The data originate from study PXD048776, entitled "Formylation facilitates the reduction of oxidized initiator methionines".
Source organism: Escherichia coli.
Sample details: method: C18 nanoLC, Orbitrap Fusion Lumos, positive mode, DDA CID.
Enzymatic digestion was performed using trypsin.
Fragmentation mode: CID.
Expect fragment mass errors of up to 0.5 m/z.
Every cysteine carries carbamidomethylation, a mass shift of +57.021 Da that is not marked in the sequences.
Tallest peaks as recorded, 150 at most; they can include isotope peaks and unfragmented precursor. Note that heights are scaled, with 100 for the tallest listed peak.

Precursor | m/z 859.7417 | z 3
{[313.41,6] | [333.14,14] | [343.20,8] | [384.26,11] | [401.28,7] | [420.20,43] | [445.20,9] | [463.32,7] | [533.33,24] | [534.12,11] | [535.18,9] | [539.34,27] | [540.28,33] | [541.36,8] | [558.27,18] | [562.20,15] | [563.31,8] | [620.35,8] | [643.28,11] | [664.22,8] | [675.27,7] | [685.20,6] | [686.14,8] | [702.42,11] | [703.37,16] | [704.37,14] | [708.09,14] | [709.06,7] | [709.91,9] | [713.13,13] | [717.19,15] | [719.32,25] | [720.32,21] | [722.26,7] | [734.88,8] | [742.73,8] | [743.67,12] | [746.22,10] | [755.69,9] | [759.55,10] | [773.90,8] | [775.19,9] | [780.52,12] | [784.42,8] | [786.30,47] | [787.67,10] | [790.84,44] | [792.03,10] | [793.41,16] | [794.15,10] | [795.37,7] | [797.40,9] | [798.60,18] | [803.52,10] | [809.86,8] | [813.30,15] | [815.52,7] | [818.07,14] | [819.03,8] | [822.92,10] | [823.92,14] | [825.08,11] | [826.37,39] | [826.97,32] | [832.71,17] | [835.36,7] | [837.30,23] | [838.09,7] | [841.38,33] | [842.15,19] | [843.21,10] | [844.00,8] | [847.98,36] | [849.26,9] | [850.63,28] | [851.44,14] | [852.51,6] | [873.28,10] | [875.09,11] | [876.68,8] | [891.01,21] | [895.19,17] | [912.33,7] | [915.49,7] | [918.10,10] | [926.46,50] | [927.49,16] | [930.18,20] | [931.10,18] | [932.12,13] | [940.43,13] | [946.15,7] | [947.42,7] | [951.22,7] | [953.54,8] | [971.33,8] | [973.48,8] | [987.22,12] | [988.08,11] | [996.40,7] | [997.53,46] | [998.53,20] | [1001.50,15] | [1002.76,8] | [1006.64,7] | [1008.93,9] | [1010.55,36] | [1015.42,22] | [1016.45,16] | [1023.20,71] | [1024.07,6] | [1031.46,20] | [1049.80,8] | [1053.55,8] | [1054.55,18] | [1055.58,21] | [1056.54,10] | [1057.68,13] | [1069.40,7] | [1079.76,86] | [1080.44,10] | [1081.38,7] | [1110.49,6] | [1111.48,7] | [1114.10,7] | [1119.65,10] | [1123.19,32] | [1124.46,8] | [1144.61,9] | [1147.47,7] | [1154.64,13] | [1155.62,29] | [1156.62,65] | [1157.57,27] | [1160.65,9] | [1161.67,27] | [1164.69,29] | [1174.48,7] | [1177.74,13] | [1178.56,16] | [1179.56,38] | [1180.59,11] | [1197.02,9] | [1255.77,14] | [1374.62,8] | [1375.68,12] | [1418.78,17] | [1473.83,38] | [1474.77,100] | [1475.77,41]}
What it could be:
  ALPFEPAAEAPDEEYDLWLSTGR, 0.90
Modifications: none; Calculated mass: 2576.2071 Da; Error: -1.5 ppm; Intensity explained: 28%; Backbone bonds with an ion: 13 of 22; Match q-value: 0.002; Source protein: Periplasmic nitrate reductase (napA, Q8XE47); Location: 698-720; Precursor neutral mass: 2576.203 Da; Termini: one end was not made by the enzyme
What each peak is:
m/z 1079.76: b19++
m/z 1023.20: b18++
m/z 926.46: b9 or y16++
m/z 997.53: b10
m/z 790.84: y13++
m/z 420.20: y4
m/z 826.37: y14++
m/z 1010.55: y18++
m/z 540.28: b5-H2O
m/z 1123.19: b20++
m/z 719.32: y6
m/z 533.33: y5
m/z 891.01: y15++
m/z 930.18: b17++
m/z 998.53: b10 M+1
m/z 558.27: b5
m/z 333.14: y3
m/z 873.28: b16++
m/z 1197.02: y21++
m/z 797.40: b8
m/z 620.35: y10++
m/z 541.36: b5-H2O M+1
m/z 947.42: y8
m/z 815.52: y7-NH3
m/z 1114.10: b20-H2O++
m/z 401.28: a4
m/z 1110.49: y9